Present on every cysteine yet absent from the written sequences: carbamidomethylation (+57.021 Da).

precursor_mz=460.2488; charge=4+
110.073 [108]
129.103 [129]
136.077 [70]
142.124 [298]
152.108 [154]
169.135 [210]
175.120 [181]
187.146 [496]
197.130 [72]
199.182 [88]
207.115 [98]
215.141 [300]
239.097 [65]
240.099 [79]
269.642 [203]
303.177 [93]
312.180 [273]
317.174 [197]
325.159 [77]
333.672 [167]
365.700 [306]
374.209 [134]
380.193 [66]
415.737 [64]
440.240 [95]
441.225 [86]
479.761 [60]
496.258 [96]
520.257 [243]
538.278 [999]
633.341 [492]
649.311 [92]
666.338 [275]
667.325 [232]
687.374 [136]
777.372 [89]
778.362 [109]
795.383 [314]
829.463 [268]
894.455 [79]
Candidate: LTPGVHELPVQ(deam)QPEHR
Confidence: fairly high, 85%
Runners-up: LTPGVHELPVQQ(deam)PEHR - very low, 10%
Too few site-determining ions to place the modification firmly.
PTMs: deamidation on Q11; Theoretical neutral mass: 1836.9482 Da; Share of listed intensity explained: 68%; Cleavages seen: 10 of 15; Protein: Protein delta homolog 1 (DLK1, P80370); Organism: Homo sapiens
Marked peaks, taking the likeliest candidate:
- y1, 175.120
- y2, 312.180
- y3, 441.225
- y4, 538.278
- y4 2+, 269.642
- y5, 666.338
- y5 2+, 333.672
- y6, 795.383
- y7, 894.455
- y8 2+, 496.258
- b2, 215.141
- b6 2+, 303.177
- y5-NH3, 649.311
- y5-NH3 2+, 325.159
- y6-H2O, 777.372
- y6-NH3, 778.362
- b2-H2O, 197.130
- b8-H2O, 829.463
- a2, 187.146
- int(HEL), 380.193
- int(PGVHE), 520.257
- int(PGVHEL), 633.341
- Imm-H, 110.073

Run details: The sample analysed here came from Homo sapiens. For digestion, trypsin was used. The data were collected using HCD fragmentation.